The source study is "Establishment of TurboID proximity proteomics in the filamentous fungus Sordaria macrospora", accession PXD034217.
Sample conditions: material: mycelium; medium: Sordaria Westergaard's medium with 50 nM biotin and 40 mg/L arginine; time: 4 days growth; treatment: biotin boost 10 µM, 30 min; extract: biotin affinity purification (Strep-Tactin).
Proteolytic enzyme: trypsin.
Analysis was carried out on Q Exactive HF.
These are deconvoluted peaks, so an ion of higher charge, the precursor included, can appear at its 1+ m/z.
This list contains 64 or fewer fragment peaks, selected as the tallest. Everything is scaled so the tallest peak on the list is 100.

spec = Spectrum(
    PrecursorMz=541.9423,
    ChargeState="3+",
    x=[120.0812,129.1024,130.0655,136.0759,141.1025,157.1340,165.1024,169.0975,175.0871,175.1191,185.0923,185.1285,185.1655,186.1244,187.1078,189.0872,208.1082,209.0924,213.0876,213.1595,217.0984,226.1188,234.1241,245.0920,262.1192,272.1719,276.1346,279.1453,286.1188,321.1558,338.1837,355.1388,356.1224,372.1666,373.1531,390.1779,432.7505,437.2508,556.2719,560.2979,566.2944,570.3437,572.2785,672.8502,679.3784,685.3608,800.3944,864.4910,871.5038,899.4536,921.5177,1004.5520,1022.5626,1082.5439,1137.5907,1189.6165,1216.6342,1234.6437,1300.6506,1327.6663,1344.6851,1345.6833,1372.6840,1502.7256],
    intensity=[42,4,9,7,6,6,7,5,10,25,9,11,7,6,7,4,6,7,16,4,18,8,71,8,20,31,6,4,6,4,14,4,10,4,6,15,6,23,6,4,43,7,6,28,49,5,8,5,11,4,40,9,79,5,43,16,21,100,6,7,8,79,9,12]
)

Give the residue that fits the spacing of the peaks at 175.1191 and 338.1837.
Difference 163.0646, in line with tyrosine (Y) (residue mass 163.0633).

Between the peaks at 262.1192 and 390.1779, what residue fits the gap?
The step is 128.0587; glutamine (Q) has residue mass 128.0586 and matches it.

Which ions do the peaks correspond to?
imm F 120.0812 | imm Y 136.0759 | y1 175.1191 | int. PD-CO 185.0923 | int. PD 213.0876 | int. QP 226.1188 | a2 234.1241 | b2-NH3 245.0920 | b2 262.1192 | int. FQ 276.1346 | y2-NH3 321.1558 | y2 338.1837 | b3-H2O 372.1666 | b3-NH3 373.1531 | b3 390.1779 | y6++ 432.7505 | y3 437.2508 | int. PDTGK[Carbamidomethyl] 556.2719 | y9-H2O++ 560.2979 | y4 566.2944 | y11-H2O++ 672.8502 | y5 679.3784 | y6 864.4910 | y7 921.5177 | y8-H2O 1004.5520 | y8 1022.5626 | y9 1137.5907 | y10-H2O 1216.6342 | y10 1234.6437 | y11-H2O 1344.6851 | y11-NH3 1345.6833

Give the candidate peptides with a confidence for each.
NFQPDTGK[Carbamidomethyl]IEVYR
P(correct): 0.90